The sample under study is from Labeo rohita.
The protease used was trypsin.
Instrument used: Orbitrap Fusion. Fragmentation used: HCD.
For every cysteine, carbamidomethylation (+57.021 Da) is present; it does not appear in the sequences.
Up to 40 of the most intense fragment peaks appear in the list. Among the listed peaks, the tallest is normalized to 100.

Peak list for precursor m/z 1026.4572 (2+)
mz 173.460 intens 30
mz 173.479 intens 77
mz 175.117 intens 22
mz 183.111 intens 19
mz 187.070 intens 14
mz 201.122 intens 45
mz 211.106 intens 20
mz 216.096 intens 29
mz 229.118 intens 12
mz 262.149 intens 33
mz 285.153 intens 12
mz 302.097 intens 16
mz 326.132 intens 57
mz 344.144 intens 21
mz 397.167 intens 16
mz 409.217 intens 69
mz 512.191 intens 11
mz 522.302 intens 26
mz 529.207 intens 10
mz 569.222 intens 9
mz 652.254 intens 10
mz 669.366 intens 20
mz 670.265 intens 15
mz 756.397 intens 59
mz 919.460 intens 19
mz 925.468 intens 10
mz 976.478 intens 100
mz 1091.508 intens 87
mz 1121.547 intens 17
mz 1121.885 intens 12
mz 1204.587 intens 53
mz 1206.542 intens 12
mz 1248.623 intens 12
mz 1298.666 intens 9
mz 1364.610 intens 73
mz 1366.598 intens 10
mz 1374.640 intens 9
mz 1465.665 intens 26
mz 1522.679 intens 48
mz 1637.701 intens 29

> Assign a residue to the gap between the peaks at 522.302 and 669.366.
For a gap of 147.064, the match is phenylalanine (F), with residue mass 147.068.

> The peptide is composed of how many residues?
The peptide is 18 residues long.

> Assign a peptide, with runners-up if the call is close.
  EVDADGTCLDGYSFIFSR, secure

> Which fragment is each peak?
y1+: 175.12
y2+: 262.15
y3+: 409.22
y4+: 522.30
y5+: 669.37
y6+: 756.40
y7+: 919.46
y8+: 976.48
y9+: 1091.51
y10+: 1204.59
y11+: 1364.61
y12+: 1465.67
y13+: 1522.68
y14+: 1637.70
b2+: 229.12
b3+: 344.14
b2-H2O+: 211.11
b3-H2O+: 326.13
b4-H2O+: 397.17
b5-H2O+: 512.19
b6-H2O+: 569.22
b7-H2O+: 670.27
a2+: 201.12
int DA: 187.07
int DAD: 302.10